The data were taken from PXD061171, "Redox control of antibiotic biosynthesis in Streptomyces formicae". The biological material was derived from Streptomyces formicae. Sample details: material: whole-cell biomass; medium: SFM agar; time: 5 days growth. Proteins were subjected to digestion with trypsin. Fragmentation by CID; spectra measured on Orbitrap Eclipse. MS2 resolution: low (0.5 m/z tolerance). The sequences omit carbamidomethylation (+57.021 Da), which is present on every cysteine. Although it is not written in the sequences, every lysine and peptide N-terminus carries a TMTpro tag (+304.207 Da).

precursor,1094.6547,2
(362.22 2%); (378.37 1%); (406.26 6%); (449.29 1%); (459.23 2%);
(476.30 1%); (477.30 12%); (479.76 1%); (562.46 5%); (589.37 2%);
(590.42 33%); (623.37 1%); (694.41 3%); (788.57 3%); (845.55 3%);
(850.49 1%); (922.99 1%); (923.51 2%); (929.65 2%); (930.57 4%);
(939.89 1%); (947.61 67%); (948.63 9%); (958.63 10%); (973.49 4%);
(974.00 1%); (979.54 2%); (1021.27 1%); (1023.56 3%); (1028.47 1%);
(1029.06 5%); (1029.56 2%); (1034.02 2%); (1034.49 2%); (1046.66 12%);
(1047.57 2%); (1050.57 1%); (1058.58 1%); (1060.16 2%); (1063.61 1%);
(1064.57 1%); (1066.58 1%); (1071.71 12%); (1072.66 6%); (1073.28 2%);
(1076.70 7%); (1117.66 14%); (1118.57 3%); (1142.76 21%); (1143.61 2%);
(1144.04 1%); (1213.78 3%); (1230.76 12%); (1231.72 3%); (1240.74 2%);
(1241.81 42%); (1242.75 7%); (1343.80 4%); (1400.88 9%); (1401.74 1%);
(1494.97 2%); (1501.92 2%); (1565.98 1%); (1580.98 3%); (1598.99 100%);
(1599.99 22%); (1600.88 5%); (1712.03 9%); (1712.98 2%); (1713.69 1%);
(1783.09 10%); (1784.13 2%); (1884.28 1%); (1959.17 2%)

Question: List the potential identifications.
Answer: TALPTGLLAVPGVASLFTR, almost certain, 99%

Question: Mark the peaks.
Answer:
y16: 1598.99
y9: 947.61
b10: 1241.81
b3: 590.42
y16 iso1: 1599.99
b9: 1142.76
y11: 1117.66
b2: 477.30
y12: 1230.76
b8: 1071.71
y10: 1046.66
b7: 958.63
y18: 1783.09
y9 iso1: 948.63
y17: 1712.03
y14: 1400.88
b10 iso1: 1242.75
b8 iso1: 1072.66
a3: 562.46
y13: 1343.80
b6: 845.55
y11 iso1: 1118.57
y16-H2O: 1580.98
y6: 694.41
b5: 788.57
y12 iso1: 1231.72
b9 iso1: 1143.61
y15: 1501.92
y10-NH3: 1029.56
y10 iso1: 1047.57
y18 iso1: 1784.13
y17 iso1: 1712.98
b13: 1494.97
y14 iso1: 1401.74
y5: 623.37
b14: 1565.98
y8: 850.49

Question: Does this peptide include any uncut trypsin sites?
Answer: No missed sites.

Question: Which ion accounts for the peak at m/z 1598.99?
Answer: m/z 1598.99 is y16: the last 16 residues (PTGLLAVPGVASLFTR), charge 1+.